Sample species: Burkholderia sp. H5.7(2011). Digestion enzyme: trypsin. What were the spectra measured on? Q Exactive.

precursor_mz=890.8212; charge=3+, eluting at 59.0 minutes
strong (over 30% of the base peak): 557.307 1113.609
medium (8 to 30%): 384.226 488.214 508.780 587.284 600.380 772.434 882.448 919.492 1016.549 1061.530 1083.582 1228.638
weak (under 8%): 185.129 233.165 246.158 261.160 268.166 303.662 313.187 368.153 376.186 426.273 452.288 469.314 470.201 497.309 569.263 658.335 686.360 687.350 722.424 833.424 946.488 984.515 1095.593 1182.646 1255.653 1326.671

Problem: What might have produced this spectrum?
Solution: LAAGLAPGAFDVVFLDPPFGDAAVLAR 0.99

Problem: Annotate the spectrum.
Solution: 557.307 (y11 2+), 1113.609 (y11), 1016.549 (y10), 488.214 (int(PGAFD)), 600.380 (y6), 508.780 (y10 2+), 1083.582 (b12), 772.434 (y8), 919.492 (y9), 587.284 (int(PGAFDV)), 1228.638 (y12), 1182.646 (b13), 426.273 (b5), 497.309 (b6), 185.129 (b2), 313.187 (b4), 984.515 (b11), 469.314 (a6), 376.186 (int(FLD)), 1095.593 (y11-H2O), 722.424 (b9), 261.160 (int(FL)), 233.165 (int(FL-CO)), 246.158 (y2)

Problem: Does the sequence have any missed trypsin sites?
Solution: Missed sites: 0.

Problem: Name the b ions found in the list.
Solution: b2, b4, b5, b6, b9, b11, b12 and b13.